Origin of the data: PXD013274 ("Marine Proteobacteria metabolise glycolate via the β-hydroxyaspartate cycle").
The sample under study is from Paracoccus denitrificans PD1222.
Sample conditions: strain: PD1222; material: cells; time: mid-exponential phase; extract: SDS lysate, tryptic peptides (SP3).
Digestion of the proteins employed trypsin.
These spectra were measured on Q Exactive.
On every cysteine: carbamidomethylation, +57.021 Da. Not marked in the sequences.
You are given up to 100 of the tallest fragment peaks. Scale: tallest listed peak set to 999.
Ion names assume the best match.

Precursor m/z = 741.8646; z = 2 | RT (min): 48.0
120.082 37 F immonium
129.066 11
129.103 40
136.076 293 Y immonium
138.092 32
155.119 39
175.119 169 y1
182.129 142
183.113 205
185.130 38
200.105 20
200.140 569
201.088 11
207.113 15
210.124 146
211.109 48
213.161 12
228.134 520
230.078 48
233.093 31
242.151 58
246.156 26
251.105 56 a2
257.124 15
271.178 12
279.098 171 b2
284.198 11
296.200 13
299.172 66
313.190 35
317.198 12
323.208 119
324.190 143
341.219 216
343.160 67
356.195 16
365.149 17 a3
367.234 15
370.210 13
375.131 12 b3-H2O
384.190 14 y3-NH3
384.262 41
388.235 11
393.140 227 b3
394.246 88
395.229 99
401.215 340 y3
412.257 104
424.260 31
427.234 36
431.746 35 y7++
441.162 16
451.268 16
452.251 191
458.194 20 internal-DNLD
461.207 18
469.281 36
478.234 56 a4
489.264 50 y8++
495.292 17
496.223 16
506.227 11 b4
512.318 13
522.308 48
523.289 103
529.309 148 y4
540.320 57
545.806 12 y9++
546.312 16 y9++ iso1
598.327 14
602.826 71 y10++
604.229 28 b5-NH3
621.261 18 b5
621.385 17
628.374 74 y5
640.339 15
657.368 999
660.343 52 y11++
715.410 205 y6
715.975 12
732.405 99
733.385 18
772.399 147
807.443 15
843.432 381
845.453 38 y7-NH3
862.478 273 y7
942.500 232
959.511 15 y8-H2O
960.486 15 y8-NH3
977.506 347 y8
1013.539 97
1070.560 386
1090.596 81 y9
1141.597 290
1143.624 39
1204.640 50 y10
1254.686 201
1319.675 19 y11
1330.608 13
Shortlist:
1. YDNLDFSVKPER: confident
Theoretical neutral mass: 1481.7151 Da; Error: -0.3 ppm; Intensity explained: 31%; Bonds covered: 10 of 11; Precursor neutral mass: 1481.715 Da; Stretches of unproven order: P10-E11
Likely also present: QVLAGAVADPATAAAR [z=2] - 228.134 = b2, 246.156 = y2, 341.219 = b3, 388.235 = y4, 412.257 = b4, 469.281 = b5, 540.320 = b6, 657.368 = y7, 772.399 = y8, 843.432 = y9, 942.500 = y10, 1013.539 = y11, 1070.560 = y12, 1141.597 = y13, 1254.686 = y14